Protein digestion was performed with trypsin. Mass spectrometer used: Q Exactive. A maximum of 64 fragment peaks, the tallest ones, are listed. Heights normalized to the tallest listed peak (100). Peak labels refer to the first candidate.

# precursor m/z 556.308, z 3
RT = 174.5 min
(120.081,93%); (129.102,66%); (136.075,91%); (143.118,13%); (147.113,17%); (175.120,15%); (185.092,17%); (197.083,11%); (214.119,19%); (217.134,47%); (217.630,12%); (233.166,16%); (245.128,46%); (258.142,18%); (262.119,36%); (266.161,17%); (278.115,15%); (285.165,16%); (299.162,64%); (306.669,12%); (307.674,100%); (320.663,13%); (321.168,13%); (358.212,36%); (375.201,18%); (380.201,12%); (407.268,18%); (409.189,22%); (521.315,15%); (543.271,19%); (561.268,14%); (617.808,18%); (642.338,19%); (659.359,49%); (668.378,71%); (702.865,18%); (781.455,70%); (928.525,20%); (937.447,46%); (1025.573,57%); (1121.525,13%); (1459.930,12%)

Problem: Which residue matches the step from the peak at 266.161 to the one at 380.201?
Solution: Peak-to-peak difference 114.040; matches asparagine (N), residue mass 114.043.

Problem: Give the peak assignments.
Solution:
m/z 147.113: y_1 +K
m/z 407.268: y_3 +FL
m/z 521.315: y_4 +N
m/z 668.378: y_5 +F
m/z 781.455: y_6 +L
m/z 928.525: y_7 +F
m/z 1025.573: y_8 +P
m/z 266.161: b_2 +KH
m/z 380.201: b_3 +N
m/z 543.271: b_4 +Y
m/z 642.338: b_5 +V
m/z 129.102: y_1-H2O
m/z 358.212: internal PFL
m/z 375.201: internal LFN
m/z 409.189: internal FNF
m/z 120.081: F immonium
m/z 136.075: Y immonium

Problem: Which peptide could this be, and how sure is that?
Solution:
#1 KHNYVPFLFNFLK | 99%